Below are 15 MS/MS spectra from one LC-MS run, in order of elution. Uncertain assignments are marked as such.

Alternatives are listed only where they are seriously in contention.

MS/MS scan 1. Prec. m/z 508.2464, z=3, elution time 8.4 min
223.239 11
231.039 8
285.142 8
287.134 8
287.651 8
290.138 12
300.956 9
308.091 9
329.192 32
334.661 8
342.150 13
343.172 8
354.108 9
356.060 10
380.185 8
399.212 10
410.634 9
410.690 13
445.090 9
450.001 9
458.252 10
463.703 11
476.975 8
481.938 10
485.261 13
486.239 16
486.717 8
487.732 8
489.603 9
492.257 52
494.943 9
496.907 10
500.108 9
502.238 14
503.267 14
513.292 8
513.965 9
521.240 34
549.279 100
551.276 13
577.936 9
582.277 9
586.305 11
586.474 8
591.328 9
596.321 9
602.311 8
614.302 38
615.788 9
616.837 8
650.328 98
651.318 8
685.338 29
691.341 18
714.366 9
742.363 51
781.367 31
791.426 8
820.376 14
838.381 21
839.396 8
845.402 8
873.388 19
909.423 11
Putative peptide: NRGASQAGMTGYGRP
Confidence: firm, 99%
Other possibilities: n/a
Matched intensity: 59%; Species: Mus musculus
Interpreted peaks: 549.28 (y5), 650.33 (y6), 492.26 (y4), 742.36 (b8), 614.30 (b6), 329.19 (y3), 781.37 (y7), 685.34 (b7), 838.38 (y8), 873.39 (b9), 486.24 (b5), 820.38 (y8-H2O), 502.24 (prec-H2O 3+), 410.69 (y8-H2O 2+), 586.31 (a6), 909.42 (y9), 399.21 (b4), 714.37 (a8), 487.73 (b10 2+), 343.17 (b7 2+), 334.66 (b7-NH3 2+), 287.13 (int ASQ), 845.40 (a9)

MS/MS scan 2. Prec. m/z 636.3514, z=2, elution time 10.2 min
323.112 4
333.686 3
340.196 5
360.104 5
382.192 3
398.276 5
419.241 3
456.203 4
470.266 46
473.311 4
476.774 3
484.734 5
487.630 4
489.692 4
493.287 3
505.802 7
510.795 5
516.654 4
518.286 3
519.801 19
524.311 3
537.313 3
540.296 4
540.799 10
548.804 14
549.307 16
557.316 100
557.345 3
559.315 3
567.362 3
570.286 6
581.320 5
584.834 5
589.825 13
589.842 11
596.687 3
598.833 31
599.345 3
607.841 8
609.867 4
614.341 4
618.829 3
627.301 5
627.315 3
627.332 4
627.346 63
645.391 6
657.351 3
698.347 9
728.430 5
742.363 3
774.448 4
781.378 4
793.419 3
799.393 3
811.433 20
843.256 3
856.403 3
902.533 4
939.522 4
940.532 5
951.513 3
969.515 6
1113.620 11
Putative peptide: GTPNKETAGLKVG
Confidence: firm, 99%
Other possibilities: n/a
Matched intensity: 55%; Species: Mus musculus
Interpreted peaks: 557.32 (y11 2+), 627.35 (prec-H2O 2+), 598.83 (b12 2+), 549.31 (b11 2+), 548.80 (y11-NH3 2+), 589.83 (b12-H2O 2+), 1113.62 (y11), 607.84 (y12 2+), 969.52 (b10), 570.29 (int PNKET), 645.39 (y7), 398.28 (y4-H2O), 340.20 (int PNK), 540.30 (b11-H2O 2+), 473.31 (y5), 774.45 (y8), 781.38 (b8-H2O), 902.53 (y9), 856.40 (b9), 799.39 (b8), 627.32 (b6)

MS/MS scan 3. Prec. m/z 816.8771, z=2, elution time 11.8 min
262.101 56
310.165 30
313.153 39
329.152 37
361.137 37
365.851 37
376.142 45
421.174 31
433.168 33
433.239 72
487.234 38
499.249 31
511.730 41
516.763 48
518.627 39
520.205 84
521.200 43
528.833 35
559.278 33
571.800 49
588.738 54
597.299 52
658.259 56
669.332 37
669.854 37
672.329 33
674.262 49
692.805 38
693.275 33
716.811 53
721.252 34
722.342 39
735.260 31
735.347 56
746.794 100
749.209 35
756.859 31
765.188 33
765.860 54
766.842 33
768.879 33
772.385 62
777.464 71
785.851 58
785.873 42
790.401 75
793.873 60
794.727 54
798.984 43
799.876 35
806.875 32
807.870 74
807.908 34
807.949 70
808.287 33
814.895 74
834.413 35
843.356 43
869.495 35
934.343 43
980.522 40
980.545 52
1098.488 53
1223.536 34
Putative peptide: TSASGLSGHTTLSGGGDQ
Confidence: tentative, 60%
Other possibilities: n/a
Interpreted peaks: 520.21 (y6), 807.87 (prec-H2O 2+), 262.10 (y2), 1098.49 (y12-H2O), 376.14 (y4), 329.15 (b4-H2O), 433.17 (y5), 499.25 (b6-H2O)

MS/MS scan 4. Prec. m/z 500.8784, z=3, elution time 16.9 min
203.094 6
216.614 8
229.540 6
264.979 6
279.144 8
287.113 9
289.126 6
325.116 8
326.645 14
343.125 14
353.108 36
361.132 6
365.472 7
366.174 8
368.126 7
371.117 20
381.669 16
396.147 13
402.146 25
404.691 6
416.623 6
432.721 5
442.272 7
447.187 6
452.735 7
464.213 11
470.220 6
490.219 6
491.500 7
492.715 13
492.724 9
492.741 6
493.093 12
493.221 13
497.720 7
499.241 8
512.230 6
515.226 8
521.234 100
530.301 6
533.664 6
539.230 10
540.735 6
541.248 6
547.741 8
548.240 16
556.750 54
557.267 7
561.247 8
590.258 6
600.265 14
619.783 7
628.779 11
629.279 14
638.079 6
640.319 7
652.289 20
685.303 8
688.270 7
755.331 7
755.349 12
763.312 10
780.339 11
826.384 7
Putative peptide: EDGSAGGFQHLDMH
Confidence: firm, 99%
Other possibilities: n/a
Matched intensity: 52%; Species: Mus musculus
Interpreted peaks: 521.23 (y9 2+), 556.75 (y10 2+), 402.15 (y3), 652.29 (y5), 371.12 (b4-H2O), 548.24 (y10-NH3 2+), 381.67 (y6-H2O 2+), 600.27 (y11 2+), 326.65 (y5 2+), 629.28 (y12 2+ M+1), 628.78 (y12 2+), 464.21 (y7 2+), 780.34 (y6), 763.31 (y6-NH3), 492.72 (y8 2+), 287.11 (y2), 547.74 (y10-H2O 2+), 515.23 (y4), 619.78 (y12-H2O 2+), 541.25 (b11-H2O 2+), 512.23 (y9-H2O 2+)

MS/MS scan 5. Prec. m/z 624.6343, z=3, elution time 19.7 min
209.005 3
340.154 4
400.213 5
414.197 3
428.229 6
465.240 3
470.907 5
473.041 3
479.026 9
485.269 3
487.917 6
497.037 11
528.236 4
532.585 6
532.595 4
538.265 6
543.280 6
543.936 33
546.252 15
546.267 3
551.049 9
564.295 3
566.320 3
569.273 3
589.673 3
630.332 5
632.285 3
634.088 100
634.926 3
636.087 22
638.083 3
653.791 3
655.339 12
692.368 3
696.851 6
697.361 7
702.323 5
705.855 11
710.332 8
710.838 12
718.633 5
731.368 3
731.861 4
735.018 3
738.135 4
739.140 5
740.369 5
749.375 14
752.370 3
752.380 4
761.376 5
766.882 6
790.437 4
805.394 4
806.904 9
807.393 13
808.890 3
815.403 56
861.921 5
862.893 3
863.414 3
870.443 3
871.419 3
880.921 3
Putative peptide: (+42.01)-AEPLLTEHQHQPQTSN
Confidence: good, 90%
Other possibilities: n/a
Matched intensity: 29%; Species: Mus musculus
Interpreted peaks: 815.40 (y14 2+), 543.94 (y14 3+), 546.25 (y5), 710.84 (y12 2+ M+1), 710.33 (y12 2+), 766.88 (y13 2+), 861.92 (b15-NH3 2+), 528.24 (y5-H2O), 340.15 (b3), 414.20 (int PQTS), 566.32 (b5), 871.42 (y15-NH3 2+), 653.79 (y11 2+)

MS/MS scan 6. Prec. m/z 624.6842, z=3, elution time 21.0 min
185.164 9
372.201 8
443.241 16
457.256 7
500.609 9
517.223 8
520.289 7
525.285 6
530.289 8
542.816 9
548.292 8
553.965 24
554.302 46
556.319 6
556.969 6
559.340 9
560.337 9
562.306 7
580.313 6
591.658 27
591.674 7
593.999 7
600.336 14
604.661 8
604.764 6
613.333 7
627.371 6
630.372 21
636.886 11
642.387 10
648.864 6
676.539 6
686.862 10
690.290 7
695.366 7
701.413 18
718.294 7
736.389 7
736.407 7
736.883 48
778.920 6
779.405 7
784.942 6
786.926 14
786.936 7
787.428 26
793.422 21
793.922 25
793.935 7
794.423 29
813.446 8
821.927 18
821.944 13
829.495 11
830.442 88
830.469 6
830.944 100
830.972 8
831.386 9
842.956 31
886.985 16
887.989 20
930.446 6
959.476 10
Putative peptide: VLSGEDKSNIKAAWGKIG-(-0.98)
Confidence: firm, 99%
Other possibilities: n/a
Matched intensity: 54%
Interpreted peaks: 830.94 (y16 2+ M+1), 830.44 (y16 2+), 554.30 (y16 3+ M+1), 842.96 (b16 2+), 591.66 (y17 3+), 787.43 (y15 2+ M+1), 553.97 (y16 3+), 630.37 (y6), 701.41 (y7), 821.93 (y16-NH3 2+), 443.24 (int AWGK), 886.99 (y17 2+), 786.93 (y15 2+), 829.50 (y8), 559.34 (y5), 185.16 (a2), 372.20 (int WGK), 457.26 (int KAAW), 613.33 (b12-NH3 2+), 627.37 (y12-H2O 2+), 778.92 (b15 2+), 930.45 (b9)

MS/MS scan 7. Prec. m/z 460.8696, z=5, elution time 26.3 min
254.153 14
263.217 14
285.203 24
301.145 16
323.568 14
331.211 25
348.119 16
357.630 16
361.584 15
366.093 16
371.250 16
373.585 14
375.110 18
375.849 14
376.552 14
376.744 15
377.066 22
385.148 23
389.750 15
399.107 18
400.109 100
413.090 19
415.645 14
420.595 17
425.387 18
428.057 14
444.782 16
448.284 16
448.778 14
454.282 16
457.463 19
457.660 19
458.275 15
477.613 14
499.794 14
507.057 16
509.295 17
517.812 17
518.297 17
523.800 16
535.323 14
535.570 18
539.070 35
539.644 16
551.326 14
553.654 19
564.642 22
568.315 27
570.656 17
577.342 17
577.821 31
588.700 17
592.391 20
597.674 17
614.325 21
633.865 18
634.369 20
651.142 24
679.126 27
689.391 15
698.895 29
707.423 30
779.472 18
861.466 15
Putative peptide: RKPPLDAKQIEEARKVFKF
Confidence: good, 90%
Other possibilities: n/a
Matched intensity: 21%; Species: Mus musculus
Interpreted peaks: 707.42 (b6), 568.32 (y9-H2O 2+), 285.20 (b2), 592.39 (b5), 634.37 (y10 2+ M+1), 457.66 (prec-NH3 5+ M+1), 457.46 (prec-NH3 5+), 633.87 (y10 2+), 509.30 (b9-NH3 2+), 517.81 (b9 2+), 444.78 (b8-H2O 2+), 448.28 (y7 2+), 689.39 (y11-NH3 2+)

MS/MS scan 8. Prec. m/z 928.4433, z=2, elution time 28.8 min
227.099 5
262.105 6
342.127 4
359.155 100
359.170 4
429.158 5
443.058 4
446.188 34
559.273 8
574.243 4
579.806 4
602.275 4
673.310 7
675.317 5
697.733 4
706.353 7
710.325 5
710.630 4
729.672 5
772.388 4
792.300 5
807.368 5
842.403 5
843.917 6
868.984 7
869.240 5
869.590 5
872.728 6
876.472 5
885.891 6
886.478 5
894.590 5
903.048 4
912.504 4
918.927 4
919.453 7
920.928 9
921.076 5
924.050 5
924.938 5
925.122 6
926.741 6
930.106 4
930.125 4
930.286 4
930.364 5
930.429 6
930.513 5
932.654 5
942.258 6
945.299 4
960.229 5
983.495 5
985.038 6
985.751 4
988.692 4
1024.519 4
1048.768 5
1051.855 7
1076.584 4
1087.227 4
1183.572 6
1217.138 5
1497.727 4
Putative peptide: ENVRYSFSTVNLSPEN
Confidence: good, 90%
Other possibilities: n/a
Matched intensity: 42%; Species: Mus musculus
Interpreted peaks: 359.16 (y3), 446.19 (y4), 559.27 (y5), 673.31 (y6), 919.45 (prec-H2O 2+), 262.11 (y2), 1183.57 (b10), 429.16 (y4-NH3), 772.39 (y7), 342.13 (y3-NH3), 1497.73 (b13)

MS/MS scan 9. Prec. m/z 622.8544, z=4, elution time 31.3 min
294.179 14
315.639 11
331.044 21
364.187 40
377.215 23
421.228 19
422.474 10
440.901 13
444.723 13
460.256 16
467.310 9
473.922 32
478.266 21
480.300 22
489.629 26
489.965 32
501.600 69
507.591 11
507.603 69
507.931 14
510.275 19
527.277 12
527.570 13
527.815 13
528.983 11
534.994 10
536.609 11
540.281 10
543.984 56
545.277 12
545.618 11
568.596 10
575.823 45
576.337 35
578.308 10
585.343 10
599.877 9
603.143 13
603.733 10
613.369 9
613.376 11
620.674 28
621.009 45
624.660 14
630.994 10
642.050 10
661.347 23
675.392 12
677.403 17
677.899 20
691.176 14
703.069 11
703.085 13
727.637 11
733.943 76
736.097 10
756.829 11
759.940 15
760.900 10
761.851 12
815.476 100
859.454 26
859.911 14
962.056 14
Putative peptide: SRNVKGKKVDIAGIYPPVTTPFT
Confidence: good, 90%
Other possibilities: n/a
Matched intensity: 38%; Species: Mus musculus
Interpreted peaks: 815.48 (b15 2+), 733.94 (b14 2+), 543.98 (b15 3+), 364.19 (y3), 576.34 (b16 3+), 489.97 (b14 3+ M+1), 489.63 (b14 3+), 859.45 (y8), 377.22 (b7-NH3 2+), 677.90 (b13 2+ M+1), 677.40 (b13 2+), 294.18 (int PPV), 962.06 (b18 2+), 675.39 (b19 3+), 585.34 (b5), 613.37 (b11 2+)

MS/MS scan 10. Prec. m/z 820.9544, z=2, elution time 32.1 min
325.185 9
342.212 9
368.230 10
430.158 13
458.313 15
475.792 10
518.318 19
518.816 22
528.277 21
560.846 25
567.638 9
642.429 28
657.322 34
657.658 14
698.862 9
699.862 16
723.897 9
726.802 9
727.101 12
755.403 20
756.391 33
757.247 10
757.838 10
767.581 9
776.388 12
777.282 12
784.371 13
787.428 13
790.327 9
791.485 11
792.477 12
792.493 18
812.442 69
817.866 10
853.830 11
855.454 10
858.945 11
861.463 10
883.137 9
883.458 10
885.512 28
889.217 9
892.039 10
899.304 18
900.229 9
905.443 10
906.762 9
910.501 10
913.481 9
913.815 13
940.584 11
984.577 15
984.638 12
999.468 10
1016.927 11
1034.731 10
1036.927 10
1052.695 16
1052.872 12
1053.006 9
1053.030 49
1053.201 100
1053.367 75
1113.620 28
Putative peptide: KVNADEVGGEALGRLL
Confidence: firm, 99%
Other possibilities: n/a
Matched intensity: 31%; Species: Mus musculus
Interpreted peaks: 812.44 (prec-NH3 2+), 657.32 (b6), 756.39 (b7), 885.51 (y9), 1113.62 (y11), 642.43 (y6), 528.28 (b5), 755.40 (b15 2+), 458.31 (y4), 984.58 (y10), 430.16 (int NADE), 999.47 (b10), 342.21 (b3), 698.86 (b14 2+), 325.19 (b3-NH3)

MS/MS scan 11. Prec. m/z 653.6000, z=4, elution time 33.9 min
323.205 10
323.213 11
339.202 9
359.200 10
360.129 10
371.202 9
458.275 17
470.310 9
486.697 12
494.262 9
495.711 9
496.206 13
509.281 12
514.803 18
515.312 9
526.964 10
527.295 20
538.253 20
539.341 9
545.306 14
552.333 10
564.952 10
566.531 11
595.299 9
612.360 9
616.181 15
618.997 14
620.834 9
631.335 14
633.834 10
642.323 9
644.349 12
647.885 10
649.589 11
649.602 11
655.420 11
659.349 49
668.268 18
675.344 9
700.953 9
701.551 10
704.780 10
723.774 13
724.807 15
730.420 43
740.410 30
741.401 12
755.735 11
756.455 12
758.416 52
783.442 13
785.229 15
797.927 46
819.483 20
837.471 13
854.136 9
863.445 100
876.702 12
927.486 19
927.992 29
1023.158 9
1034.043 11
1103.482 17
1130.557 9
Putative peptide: RTTVSNVKMDILSYMRRQAALSA
Confidence: good, 90%
Other possibilities: n/a
Matched intensity: 48%; Species: Mus musculus
Interpreted peaks: 863.45 (y15 2+), 758.42 (b7), 659.35 (b6), 797.93 (y14 2+), 730.42 (a7), 740.41 (y13 2+), 927.99 (y16 2+ M+1), 527.30 (b5-H2O), 927.49 (y16 2+), 458.28 (b4), 545.31 (b5), 509.28 (b9 2+), 741.40 (b7-NH3), 1034.04 (y18 2+), 359.20 (b3), 675.34 (y12-NH3 2+), 371.20 (b7-NH3 2+), 642.32 (b6-NH3)

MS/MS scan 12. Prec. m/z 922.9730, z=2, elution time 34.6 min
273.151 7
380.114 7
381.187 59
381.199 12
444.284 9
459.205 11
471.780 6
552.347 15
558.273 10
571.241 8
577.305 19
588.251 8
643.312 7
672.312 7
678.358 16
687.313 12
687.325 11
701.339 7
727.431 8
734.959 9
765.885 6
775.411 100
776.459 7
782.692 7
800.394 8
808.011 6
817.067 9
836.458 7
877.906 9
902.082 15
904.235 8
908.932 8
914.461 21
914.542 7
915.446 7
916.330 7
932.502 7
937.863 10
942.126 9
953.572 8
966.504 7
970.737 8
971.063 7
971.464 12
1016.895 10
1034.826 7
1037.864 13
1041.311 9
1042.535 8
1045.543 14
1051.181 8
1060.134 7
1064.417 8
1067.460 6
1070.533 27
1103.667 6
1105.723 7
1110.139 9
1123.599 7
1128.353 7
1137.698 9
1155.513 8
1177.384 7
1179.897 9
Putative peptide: VSLEEELNGVPTPVPAGH
Confidence: firm, 99%
Other possibilities: n/a
Matched intensity: 43%; Species: Mus musculus
Interpreted peaks: 775.41 (y8), 381.19 (y4), 1070.53 (b10), 914.46 (b8), 577.31 (y6), 678.36 (y7), 1045.54 (y11), 971.46 (b9), 459.21 (int SLEE), 687.33 (b6), 558.27 (b5), 1042.54 (a10), 800.39 (b7)

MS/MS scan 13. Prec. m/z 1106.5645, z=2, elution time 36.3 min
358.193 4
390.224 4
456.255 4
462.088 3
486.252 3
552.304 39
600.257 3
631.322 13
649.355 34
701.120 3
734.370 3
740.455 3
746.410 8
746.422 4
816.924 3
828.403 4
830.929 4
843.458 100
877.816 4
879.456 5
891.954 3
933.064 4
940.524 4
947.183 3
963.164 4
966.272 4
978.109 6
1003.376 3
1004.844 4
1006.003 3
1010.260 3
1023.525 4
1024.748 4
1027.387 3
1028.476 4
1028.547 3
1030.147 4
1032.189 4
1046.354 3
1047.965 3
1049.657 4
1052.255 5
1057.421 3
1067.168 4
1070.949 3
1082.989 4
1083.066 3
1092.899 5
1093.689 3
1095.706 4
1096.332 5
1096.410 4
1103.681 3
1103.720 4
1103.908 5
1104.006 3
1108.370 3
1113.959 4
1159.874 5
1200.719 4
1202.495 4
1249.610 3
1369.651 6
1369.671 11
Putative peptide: NPYKQPGGEGDLLPPPPPPLE
Confidence: good, 90%
Other possibilities: n/a
Matched intensity: 52%; Species: Mus musculus
Interpreted peaks: 843.46 (y8), 552.30 (y5), 649.36 (y6), 631.32 (b5), 1369.67 (b13), 746.41 (y7), 879.46 (b17 2+), 358.19 (y3), 830.93 (b16 2+), 1028.48 (b10)

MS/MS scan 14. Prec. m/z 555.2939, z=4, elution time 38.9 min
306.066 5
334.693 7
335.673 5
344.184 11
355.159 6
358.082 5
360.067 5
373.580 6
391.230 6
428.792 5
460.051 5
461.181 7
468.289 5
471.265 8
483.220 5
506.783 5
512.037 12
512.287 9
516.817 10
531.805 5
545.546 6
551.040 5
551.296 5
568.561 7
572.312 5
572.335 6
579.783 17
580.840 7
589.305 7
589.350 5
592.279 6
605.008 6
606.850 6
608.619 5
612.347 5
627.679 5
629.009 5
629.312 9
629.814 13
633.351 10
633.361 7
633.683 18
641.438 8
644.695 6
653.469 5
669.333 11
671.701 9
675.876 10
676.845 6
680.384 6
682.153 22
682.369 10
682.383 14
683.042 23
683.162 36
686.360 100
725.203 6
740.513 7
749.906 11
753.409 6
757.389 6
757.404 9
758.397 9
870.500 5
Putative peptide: (+42.01)-MFSALKKLVGSEQAPGRDKN
Confidence: firm, 99%
Other possibilities: n/a
Matched intensity: 45%; Species: Mus musculus
Interpreted peaks: 686.36 (y6), 633.68 (y18 3+ M+1), 579.78 (y11 2+), 682.38 (y19 3+), 629.81 (y12 2+ M+1), 512.04 (y19 4+), 669.33 (y6-NH3), 749.91 (y14 2+), 633.35 (y18 3+), 629.31 (y12 2+), 758.40 (b14-NH3 2+), 512.29 (y19 4+ M+1), 461.18 (b4-H2O), 589.31 (y5), 676.85 (y13-H2O 2+), 757.39 (y7), 592.28 (b5), 870.50 (y16 2+), 551.04 (prec-NH3 4+), 551.30 (prec-NH3 4+ M+1)

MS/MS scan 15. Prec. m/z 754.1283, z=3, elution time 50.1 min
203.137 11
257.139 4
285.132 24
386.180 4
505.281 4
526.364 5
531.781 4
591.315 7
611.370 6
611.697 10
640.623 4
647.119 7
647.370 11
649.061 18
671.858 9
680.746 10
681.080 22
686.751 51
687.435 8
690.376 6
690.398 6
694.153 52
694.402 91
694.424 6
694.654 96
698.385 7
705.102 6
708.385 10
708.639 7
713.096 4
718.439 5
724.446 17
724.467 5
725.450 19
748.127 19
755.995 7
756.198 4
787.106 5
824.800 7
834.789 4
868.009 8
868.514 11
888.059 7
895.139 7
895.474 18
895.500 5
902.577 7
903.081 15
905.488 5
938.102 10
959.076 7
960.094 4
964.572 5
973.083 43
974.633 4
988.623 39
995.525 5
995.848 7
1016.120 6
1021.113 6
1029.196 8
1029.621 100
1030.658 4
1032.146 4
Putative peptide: FHTAPVRSLFLLRPVPILLA
Confidence: good, 90%
Other possibilities: n/a
Matched intensity: 33%; Species: Mus musculus
Interpreted peaks: 1029.62 (b18 2+), 973.08 (b17 2+), 988.62 (y18 2+), 285.13 (b2), 748.13 (prec-H2O 3+), 868.51 (b15 2+ M+1), 203.14 (y2), 938.10 (y17 2+), 868.01 (b15 2+), 902.58 (y16 2+), 1021.11 (b18-NH3 2+), 705.10 (y19 3+), 526.36 (y5), 964.57 (b17-NH3 2+), 386.18 (b3), 257.14 (a2), 505.28 (b9 2+), 974.63 (y9-NH3)

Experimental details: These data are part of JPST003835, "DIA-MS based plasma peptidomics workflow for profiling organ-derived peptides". Sample from Mus musculus. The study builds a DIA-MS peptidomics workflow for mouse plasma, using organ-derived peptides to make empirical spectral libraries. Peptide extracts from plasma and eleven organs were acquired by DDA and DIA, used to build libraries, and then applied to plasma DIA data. Sample details: material: kidney; extract: endogenous peptide extract. These peptides were analyzed without prior protease digestion. The mass spectrometer was timsTOF HT.